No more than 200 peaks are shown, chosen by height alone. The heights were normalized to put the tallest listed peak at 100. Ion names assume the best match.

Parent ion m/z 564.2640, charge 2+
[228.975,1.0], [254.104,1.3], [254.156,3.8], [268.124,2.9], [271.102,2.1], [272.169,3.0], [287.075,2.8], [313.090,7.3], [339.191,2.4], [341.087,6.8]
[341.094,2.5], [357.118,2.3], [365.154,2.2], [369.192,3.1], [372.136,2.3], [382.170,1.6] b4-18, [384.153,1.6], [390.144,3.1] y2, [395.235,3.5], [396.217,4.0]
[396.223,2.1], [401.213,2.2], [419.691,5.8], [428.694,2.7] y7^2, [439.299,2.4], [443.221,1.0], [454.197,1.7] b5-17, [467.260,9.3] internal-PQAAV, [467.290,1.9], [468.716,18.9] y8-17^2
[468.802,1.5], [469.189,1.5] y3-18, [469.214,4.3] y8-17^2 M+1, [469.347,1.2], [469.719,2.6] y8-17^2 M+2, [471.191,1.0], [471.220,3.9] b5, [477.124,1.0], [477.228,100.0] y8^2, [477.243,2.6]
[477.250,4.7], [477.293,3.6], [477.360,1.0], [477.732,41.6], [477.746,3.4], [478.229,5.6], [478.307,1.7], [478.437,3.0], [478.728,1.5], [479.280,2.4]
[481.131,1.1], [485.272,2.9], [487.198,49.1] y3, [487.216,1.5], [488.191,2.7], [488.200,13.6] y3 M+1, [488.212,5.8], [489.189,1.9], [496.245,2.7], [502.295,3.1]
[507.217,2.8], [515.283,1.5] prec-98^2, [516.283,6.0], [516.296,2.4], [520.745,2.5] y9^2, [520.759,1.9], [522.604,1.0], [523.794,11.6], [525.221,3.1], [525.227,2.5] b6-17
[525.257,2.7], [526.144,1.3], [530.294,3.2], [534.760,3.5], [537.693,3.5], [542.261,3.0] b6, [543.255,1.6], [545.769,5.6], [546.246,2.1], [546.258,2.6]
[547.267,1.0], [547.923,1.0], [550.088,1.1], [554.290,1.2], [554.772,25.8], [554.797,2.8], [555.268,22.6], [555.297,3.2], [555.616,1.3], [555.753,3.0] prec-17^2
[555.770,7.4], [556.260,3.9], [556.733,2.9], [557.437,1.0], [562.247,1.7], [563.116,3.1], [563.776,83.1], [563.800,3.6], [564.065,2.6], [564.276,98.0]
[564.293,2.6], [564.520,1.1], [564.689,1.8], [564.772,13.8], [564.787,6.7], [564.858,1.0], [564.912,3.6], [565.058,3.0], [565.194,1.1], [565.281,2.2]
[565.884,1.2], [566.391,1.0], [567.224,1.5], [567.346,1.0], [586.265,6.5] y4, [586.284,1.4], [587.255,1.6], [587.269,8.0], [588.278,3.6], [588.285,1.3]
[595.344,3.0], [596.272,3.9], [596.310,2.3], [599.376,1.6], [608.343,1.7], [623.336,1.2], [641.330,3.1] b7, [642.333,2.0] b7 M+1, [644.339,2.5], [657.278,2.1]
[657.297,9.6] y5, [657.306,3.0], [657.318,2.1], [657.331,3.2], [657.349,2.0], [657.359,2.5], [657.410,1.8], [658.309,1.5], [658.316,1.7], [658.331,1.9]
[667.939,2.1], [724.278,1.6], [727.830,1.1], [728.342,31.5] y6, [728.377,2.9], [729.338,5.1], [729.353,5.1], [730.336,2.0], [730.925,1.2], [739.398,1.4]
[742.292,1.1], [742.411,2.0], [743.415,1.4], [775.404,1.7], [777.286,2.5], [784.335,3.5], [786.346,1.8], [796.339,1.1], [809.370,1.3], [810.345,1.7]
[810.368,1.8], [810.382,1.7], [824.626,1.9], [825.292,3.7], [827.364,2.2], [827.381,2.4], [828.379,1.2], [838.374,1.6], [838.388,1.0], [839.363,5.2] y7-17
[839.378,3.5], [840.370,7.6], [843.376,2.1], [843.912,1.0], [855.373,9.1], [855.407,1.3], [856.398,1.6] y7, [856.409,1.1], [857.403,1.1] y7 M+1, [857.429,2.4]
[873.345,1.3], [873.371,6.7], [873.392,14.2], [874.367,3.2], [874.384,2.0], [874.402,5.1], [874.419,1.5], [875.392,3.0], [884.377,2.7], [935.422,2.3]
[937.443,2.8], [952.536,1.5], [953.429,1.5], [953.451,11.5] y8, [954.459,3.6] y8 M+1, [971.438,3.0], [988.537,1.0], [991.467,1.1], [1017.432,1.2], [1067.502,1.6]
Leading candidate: SSPQAAVPY(ph)K (prob. 99%)
Calculated monoisotopic mass: 1126.5060 Da; Source protein: Activity-dependent neuroprotector homeobox protein (ADNP, Q9H2P0); Position in protein: 607-616; Stretches of unproven order: Y9-K10

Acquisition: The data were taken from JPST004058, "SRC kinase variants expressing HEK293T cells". The sample material stems from Homo sapiens. Experimental condition: strain: HEK293T; material: cell lysate; extract: TiO2 phosphopeptide enrichment. enzyme=trypsin.